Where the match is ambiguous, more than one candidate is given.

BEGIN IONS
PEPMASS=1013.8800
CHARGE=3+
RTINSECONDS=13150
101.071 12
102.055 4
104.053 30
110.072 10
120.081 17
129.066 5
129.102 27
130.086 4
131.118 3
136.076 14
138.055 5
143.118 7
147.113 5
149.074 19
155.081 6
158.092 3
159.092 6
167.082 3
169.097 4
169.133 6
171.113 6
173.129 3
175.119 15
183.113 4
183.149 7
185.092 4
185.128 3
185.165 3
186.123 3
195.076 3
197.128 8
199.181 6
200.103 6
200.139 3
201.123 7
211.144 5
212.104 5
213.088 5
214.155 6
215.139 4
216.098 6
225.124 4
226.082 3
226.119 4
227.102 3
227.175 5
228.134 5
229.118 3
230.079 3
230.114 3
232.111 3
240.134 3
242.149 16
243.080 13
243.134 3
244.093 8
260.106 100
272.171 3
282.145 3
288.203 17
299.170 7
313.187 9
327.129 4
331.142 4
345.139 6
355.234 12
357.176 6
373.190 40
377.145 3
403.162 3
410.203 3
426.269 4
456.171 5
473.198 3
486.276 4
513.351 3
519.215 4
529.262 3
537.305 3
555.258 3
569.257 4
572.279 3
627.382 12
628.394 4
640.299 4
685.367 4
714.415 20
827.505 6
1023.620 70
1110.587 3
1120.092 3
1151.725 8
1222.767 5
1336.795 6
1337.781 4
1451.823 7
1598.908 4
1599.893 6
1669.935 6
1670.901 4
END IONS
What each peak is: y1 +R = 175.119 | y2 +L = 288.203 | y5 +PLE = 627.382 | y6 +S = 714.415 | y7 +I = 827.505 | y9 +PV = 1023.620 | y10 +K = 1151.725 | y12 +NA = 1336.795 | y13 +D = 1451.823 | y15 +AF = 1669.935 | b2 +MQ = 260.106 | b3 +I = 373.190 | b4 +L = 486.276 | b6 +QA = 685.367 | y1-NH3 = 158.092 | y20-NH3²⁺ = 1120.092 | b2-NH3 = 243.080 | a2 = 232.111 | int. AV-CO = 143.118 | int. SP-H2O = 167.082 | int. PV-CO = 169.133 | int. AV = 171.113 | int. IS-CO = 173.129 | int. IS-H2O = 183.113 | int. PL-CO = 183.149 | int. SP = 185.092 | int. LA = 185.128 | int. PV = 197.128 | int. IL-CO = 199.181 | int. QA = 200.103 | int. AK = 200.139 | int. IS = 201.123 | int. PL = 211.144 | int. QT-H2O = 212.104 | int. QI-CO = 214.155 | int. EL-CO = 215.139 | int. EL-H2O = 225.124 | int. IL = 227.175 | int. VQ = 228.134 | int. DN = 230.079 | int. QT = 230.114 | int. QI = 242.149 | int. EL = 243.134 | int. QAV = 299.170 | int. LQA = 313.187 | int. QTN[+0.9840]-H2O = 327.129 | int. QTN[+0.9840] = 345.139 | int. QIL = 355.234 | int. FDN = 377.145 | int. ILQA = 426.269 | Q immonium = 101.071 | E immonium = 102.055 | M immonium = 104.053 | F immonium = 120.081
Candidate peptides:
#1 MQILQAVQTN[+0.9840]ELAFDNAKPVISPLELR (prob. 45%)
#2 MQILQAVQ[+0.9840]TNELAFDNAKPVISPLELR (prob. 25%)
#3 MQILQAVQTNELAFDNAKPVISPLELR isolated at M+1 (prob. 25%)
Protein's organism: Homo sapiens

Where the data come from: Species of origin: Homo sapiens. Conditions of this sample: strain: HUVEC (primary human umbilical vein endothelial cells); material: endothelial cells; treatment: interleukin 1-beta; extract: cytoplasmic fraction; method: Q Exactive, data-dependent acquisition, label-free. Proteolysis was carried out with trypsin. The spectra were recorded with HCD fragmentation.